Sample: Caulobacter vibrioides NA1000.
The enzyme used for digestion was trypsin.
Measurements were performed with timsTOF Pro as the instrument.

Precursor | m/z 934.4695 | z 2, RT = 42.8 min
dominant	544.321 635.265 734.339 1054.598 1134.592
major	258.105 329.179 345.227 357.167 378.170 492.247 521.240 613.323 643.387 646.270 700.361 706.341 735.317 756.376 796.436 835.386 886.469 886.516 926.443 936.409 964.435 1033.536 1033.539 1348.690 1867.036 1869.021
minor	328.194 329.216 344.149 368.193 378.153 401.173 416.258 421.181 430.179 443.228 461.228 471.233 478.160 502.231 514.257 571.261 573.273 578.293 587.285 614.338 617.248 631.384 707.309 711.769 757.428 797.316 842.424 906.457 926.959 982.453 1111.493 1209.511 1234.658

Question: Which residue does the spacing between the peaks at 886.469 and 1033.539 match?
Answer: The residue matching the gap of 147.070 is phenylalanine (F), residue mass 147.068.

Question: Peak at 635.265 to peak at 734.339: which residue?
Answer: gap=99.074; residue=valine (V); residue mass=99.068

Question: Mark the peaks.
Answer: 345.23 [y3+ +GLR], 416.26 [y4+ +A], 544.32 [y5+ +Q], 643.39 [y6+ +V], 757.43 [y7+ +N], 886.47 [y8+ +E], 1033.54 [y9+ +F], 1134.59 [y10+ +T], 1348.69 [y12+ +DV], 756.38 [y13++ +Y], 258.11 [b3+ +GEA], 635.27 [b6+ +VYD], 734.34 [b7+ +V], 835.39 [b8+ +T], 982.45 [b9+ +F], 1111.49 [b10+ +E], 328.19 [y3-NH3+], 502.23 [b5-H2O+], 617.25 [b6-H2O+], 964.44 [b9-H2O+], 706.34 [a7+]

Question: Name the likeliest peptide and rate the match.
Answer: {"GEAVYDVTFENVQAGLR": "90%"}

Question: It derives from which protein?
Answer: Glutamine-dependent NAD(+) synthetase (nadE, A0A0H3CE54), residues 449 to 465.